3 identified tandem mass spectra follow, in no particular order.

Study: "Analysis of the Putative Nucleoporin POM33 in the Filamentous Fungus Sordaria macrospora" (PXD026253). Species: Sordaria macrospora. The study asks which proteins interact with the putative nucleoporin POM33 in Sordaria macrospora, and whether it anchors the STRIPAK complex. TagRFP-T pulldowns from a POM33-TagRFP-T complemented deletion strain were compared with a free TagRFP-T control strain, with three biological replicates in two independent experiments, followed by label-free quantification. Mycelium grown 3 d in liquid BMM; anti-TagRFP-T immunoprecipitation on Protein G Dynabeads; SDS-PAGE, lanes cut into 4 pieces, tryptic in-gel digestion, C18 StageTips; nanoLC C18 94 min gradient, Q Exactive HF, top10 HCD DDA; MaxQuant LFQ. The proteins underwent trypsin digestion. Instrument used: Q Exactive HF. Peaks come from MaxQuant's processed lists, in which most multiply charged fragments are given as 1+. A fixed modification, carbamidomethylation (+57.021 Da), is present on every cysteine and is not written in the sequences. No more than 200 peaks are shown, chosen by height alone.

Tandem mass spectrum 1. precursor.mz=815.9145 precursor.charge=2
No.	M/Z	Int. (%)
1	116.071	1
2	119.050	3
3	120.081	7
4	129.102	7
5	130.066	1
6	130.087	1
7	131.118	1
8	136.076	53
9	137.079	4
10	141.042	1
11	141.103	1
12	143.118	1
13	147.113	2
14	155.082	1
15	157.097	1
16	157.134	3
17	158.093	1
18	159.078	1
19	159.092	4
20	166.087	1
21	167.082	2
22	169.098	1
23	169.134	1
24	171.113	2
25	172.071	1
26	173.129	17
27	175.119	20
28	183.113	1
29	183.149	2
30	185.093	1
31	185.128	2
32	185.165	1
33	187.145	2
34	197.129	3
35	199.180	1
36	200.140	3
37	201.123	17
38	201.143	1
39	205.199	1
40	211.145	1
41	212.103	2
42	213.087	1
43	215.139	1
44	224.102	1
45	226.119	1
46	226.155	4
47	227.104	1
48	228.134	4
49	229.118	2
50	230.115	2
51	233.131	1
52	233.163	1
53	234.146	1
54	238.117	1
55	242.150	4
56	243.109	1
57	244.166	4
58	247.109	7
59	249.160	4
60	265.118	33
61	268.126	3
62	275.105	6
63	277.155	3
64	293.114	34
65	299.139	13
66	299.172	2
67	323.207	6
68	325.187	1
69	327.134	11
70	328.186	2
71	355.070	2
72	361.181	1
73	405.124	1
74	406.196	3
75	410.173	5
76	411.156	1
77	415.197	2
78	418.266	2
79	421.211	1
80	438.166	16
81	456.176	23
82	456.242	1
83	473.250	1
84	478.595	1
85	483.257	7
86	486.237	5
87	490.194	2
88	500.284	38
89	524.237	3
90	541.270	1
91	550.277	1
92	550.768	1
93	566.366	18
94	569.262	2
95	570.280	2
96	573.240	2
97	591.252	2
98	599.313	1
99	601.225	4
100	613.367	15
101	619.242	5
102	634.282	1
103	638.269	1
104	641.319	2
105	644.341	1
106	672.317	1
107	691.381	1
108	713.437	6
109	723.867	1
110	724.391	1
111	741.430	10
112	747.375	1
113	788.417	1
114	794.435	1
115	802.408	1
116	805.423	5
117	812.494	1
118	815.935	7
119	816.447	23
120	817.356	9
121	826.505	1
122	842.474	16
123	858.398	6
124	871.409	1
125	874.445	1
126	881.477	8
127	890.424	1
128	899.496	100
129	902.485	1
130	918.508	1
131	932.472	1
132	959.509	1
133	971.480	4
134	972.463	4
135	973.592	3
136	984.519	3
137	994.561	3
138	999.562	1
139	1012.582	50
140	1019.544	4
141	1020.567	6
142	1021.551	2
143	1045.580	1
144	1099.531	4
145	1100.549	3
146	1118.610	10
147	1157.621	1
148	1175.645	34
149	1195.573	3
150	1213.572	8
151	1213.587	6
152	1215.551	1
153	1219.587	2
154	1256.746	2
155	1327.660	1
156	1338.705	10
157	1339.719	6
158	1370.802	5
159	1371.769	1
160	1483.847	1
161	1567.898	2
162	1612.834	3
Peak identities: [(899.496, "y8"), (136.076, "Y immonium"), (1012.582, "y9"), (500.284, "y4"), (293.114, "b2"), (1175.645, "y10"), (265.118, "a2"), (456.176, "b3"), (175.119, "y1"), (201.123, "internal LD-CO"), (438.166, "b3-H2O"), (842.474, "y7"), (613.367, "y5"), (299.139, "internal YY-CO"), (327.134, "internal YY"), (741.430, "y6"), (1338.705, "y11"), (881.477, "y8-H2O"), (483.257, "y4-NH3"), (275.105, "b2-H2O"), (1339.719, "y11 M+1"), (619.242, "b4"), (137.079, "Y immonium M+1"), (242.150, "internal QL"), (601.225, "b4-H2O"), (249.160, "internal YL-CO"), (994.561, "y9-H2O"), (277.155, "internal YL"), (490.194, "internal YYY"), (212.103, "internal TQ-H2O"), (171.113, "internal LG"), (183.149, "internal LP-CO"), (229.118, "internal LD"), (230.115, "internal TQ"), (211.145, "internal LP"), (159.078, "internal GT"), (158.093, "y1-NH3"), (143.118, "internal LG-CO")]
Peptide call: EYYYLGTQLPLDR (0.90)
Elemental formula: C76H111N17O23
Monoisotopic mass: 1629.8039 Da
Protein match: 1,3-beta-glucan synthase (SMACR_05918, A0A8S9A113)
Protein positions: 1329-1341
Organism: Sordaria macrospora
Order not shown by the fragments: E1-Y2, P10-D12

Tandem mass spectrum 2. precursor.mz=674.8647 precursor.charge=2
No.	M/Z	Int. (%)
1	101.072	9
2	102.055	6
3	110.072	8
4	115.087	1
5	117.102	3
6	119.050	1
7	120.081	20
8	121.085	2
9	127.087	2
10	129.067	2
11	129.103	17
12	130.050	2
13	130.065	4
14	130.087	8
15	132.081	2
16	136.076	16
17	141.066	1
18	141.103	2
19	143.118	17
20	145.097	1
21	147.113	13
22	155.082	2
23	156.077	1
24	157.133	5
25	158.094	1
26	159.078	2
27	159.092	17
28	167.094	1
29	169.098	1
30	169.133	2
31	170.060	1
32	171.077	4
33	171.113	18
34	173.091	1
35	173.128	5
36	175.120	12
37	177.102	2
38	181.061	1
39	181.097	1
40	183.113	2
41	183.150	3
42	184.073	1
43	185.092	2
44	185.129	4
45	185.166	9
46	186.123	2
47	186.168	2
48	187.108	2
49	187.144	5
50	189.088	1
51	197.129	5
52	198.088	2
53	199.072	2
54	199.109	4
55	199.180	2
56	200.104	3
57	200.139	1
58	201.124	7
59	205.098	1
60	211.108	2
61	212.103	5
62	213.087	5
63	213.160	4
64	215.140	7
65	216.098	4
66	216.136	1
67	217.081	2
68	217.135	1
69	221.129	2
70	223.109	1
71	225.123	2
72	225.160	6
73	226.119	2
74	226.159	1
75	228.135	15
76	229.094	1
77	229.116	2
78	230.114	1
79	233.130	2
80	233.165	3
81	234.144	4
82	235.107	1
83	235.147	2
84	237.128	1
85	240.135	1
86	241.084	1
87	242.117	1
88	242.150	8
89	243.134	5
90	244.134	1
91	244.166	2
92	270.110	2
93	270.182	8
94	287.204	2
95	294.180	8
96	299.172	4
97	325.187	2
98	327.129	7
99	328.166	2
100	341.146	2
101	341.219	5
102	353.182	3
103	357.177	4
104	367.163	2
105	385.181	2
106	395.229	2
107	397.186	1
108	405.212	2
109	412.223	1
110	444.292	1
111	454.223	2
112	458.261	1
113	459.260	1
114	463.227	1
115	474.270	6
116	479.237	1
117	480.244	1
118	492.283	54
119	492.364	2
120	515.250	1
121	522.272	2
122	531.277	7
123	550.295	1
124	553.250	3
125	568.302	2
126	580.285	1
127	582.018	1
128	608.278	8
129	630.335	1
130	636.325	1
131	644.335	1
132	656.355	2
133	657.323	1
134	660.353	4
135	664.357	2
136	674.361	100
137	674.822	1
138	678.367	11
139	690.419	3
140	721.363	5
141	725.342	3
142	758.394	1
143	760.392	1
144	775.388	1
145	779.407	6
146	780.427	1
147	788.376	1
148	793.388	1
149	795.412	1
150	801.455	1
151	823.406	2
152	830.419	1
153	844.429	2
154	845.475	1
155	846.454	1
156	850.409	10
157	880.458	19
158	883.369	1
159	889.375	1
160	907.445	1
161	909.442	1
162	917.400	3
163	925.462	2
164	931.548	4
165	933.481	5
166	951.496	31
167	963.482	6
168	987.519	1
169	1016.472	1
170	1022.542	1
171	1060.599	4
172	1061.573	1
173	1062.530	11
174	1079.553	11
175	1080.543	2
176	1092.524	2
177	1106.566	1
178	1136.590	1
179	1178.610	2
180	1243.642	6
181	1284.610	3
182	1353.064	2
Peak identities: [(492.283, "y4"), (951.496, "y8"), (120.081, "F immonium"), (880.458, "y7"), (171.113, "b2"), (159.092, "W immonium"), (143.118, "a2"), (129.103, "y1-H2O"), (228.135, "internal VQ"), (147.113, "y1"), (678.367, "y5"), (1079.553, "y9"), (1062.530, "y9-NH3"), (101.072, "Q immonium"), (185.166, "internal LV-CO"), (294.180, "y2"), (130.087, "y1-NH3"), (270.182, "b3"), (531.277, "y9-H2O++"), (779.407, "y6"), (474.270, "y4-H2O"), (341.219, "internal LVQ"), (933.481, "y8-H2O"), (660.353, "y5-H2O"), (213.160, "internal LV"), (199.109, "internal PT"), (299.172, "internal VQA"), (200.104, "internal QA"), (395.229, "y3"), (121.085, "F immonium M+1"), (155.082, "internal AT-H2O"), (186.168, "internal LV-CO M+1"), (173.091, "internal AT"), (200.139, "internal VQ-CO"), (181.097, "internal PT-H2O"), (145.097, "internal AT-CO")]
Peptide call: GLVQATTWPTFK (0.99)
Elemental formula: C64H97N15O17
Monoisotopic mass: 1347.7187 Da
Protein match: 3-keto-steroid reductase (SMACR_07919, A0A8S8ZRR4)
Protein positions: 178-189
Organism: Sordaria macrospora
Order not shown by the fragments: G1-L2

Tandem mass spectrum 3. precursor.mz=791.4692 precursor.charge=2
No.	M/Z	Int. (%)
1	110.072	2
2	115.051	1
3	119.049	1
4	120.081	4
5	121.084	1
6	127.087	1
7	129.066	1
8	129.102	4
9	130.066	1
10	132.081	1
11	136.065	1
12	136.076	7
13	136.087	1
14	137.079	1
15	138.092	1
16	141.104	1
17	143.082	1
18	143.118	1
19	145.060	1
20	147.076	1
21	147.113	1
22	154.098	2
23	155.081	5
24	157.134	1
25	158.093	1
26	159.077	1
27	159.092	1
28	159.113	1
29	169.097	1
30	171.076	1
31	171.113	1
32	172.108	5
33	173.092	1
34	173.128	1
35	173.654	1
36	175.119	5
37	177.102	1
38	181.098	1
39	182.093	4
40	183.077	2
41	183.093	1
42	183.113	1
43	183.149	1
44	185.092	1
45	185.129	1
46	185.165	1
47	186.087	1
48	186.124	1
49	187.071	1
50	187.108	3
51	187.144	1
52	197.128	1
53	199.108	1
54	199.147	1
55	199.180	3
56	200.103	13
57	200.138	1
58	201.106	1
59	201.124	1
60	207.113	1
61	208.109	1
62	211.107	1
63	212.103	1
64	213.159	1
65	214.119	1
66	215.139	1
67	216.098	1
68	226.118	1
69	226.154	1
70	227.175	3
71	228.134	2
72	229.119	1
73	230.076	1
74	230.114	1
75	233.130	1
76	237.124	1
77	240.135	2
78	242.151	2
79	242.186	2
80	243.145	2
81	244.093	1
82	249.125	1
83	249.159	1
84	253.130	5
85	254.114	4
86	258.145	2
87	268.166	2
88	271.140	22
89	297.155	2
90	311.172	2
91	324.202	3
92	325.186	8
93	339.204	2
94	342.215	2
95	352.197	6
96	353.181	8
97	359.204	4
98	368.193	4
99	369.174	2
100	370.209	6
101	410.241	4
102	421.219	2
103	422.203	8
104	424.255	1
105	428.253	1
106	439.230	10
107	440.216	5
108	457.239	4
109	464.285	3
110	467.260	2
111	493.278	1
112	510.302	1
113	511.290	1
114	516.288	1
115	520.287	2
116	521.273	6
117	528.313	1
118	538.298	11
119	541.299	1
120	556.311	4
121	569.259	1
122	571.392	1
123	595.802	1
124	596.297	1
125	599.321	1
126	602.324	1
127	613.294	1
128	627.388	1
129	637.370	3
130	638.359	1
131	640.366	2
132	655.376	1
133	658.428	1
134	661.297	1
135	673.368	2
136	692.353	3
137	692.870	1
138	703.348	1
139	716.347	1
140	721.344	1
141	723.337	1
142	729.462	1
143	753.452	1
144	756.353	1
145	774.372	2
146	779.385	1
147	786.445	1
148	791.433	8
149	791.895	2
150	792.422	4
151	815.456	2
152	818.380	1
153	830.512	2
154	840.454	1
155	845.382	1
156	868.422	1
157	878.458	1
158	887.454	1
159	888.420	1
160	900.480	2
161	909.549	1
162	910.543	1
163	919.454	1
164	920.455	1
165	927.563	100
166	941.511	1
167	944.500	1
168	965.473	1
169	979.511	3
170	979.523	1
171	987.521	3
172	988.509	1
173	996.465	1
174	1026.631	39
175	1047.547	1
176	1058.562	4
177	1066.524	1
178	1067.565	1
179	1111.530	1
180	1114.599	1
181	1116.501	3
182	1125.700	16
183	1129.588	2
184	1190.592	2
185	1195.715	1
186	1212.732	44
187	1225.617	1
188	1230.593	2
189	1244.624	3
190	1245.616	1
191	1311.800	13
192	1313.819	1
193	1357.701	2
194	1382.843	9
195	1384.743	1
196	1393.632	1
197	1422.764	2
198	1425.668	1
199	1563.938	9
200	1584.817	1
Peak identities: [(927.563, "y9"), (1212.732, "y12"), (1026.631, "y10"), (271.140, "b3"), (1125.700, "y11"), (200.103, "b2"), (1311.800, "y13"), (538.298, "b6-H2O"), (439.230, "b5-H2O"), (1382.843, "y14"), (353.181, "b4-NH3"), (370.209, "b4"), (352.197, "b4-H2O"), (155.081, "internal TA-H2O"), (253.130, "b3-H2O"), (172.108, "a2"), (440.216, "b5-NH3"), (175.119, "y1"), (556.311, "b6"), (254.114, "b3-NH3"), (457.239, "b5"), (182.093, "b2-H2O"), (637.370, "b7-H2O"), (187.108, "internal VS"), (464.285, "y9++"), (830.512, "y8"), (183.077, "b2-NH3"), (342.215, "a4"), (242.151, "internal AAV"), (243.145, "a3"), (240.135, "internal AVS-H2O"), (258.145, "internal AVS"), (169.097, "internal VS-H2O"), (159.113, "internal VS-CO"), (143.118, "internal AV-CO"), (658.428, "y6"), (910.543, "y9-NH3"), (181.098, "internal PT-H2O"), (729.462, "y7"), (541.299, "internal PTASAL"), (185.165, "internal LV-CO"), (528.313, "a6"), (655.376, "b7"), (213.159, "internal LV"), (171.113, "internal AV"), (197.128, "internal VP"), (143.082, "internal AA"), (909.549, "y9-H2O"), (230.114, "internal ASA"), (159.077, "internal AS"), (158.093, "y1-NH3"), (1195.715, "y12-NH3"), (571.392, "y5"), (201.106, "b2 M+1"), (185.129, "internal AL"), (212.103, "internal ASA-H2O"), (199.108, "internal PT"), (157.134, "internal AL-CO"), (173.092, "internal TA")]
Peptide call: QAAVSVVPTASALVIR (0.99)
Elemental formula: C70H124N20O21
Monoisotopic mass: 1580.9250 Da
Protein match: 60S ribosomal protein L12 (SMACR_04007, A0A8S8ZKE5)
Protein positions: 68-83
Organism: Sordaria macrospora
Order not shown by the fragments: Q1-A2, A12-I15